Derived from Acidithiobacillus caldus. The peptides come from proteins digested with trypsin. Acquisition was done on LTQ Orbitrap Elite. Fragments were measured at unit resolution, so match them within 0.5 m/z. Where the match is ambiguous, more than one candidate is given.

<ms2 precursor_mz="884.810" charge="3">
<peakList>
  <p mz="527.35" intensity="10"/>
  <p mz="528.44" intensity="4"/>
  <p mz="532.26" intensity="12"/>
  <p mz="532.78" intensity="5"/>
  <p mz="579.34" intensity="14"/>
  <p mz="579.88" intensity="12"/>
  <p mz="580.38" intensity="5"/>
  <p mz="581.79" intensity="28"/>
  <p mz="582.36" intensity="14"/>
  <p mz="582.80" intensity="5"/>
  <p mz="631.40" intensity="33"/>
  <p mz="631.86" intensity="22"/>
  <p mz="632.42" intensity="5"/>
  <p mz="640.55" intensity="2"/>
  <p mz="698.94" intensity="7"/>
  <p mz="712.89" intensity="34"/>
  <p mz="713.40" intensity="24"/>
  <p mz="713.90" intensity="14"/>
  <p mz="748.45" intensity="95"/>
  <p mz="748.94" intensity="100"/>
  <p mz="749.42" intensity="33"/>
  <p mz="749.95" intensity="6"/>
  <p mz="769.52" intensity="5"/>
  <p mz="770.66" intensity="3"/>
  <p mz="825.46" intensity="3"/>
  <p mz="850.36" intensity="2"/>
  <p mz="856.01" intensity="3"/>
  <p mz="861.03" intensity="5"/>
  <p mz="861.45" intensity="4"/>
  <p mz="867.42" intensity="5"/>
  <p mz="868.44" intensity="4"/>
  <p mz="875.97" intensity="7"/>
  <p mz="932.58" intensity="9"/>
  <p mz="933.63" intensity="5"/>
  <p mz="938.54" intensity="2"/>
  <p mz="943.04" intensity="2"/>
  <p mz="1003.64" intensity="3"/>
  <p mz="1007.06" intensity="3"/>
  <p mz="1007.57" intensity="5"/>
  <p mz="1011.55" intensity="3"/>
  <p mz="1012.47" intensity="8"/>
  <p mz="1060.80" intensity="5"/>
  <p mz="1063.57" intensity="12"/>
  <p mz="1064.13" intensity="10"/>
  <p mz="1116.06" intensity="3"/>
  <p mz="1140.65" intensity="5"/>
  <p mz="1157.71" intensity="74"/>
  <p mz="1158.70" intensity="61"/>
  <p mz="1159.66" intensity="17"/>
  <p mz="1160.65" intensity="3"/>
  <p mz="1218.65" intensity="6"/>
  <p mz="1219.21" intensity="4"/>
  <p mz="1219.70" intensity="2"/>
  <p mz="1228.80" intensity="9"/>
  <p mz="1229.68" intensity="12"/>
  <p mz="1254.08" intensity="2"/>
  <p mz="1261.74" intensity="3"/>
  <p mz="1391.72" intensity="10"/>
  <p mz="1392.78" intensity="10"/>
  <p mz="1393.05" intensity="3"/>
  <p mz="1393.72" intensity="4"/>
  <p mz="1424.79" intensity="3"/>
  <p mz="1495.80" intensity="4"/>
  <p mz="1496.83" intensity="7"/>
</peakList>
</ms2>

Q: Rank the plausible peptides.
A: HGVRDEQIQVVYAPGAYEIPLVAK [firm]

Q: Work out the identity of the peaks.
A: y5 527.35, y6 +I 640.55, y7 +E 769.52, y8 +Y 932.58, y9 +A 1003.64, y11 +PG 1157.71, y11 2+ 579.34, y12 +A 1228.80, y13 +Y 1391.72, y22 2+ 1229.68, b9 1063.57, b9 2+ 532.26, b10 2+ +V 581.79, b11 +V 1261.74, b11 2+ 631.40, b12 +Y 1424.79, b12 2+ 712.89, b13 +A 1495.80, b13 2+ 748.45, b15 2+ +PG 825.46, b16 2+ +A 861.03, b18 2+ +YE 1007.06, y11-NH3 1140.65, y5 M+1 528.44, y7 M+1 770.66, y8 M+1 933.63, y11 M+1 1158.70, y13 M+1 1392.78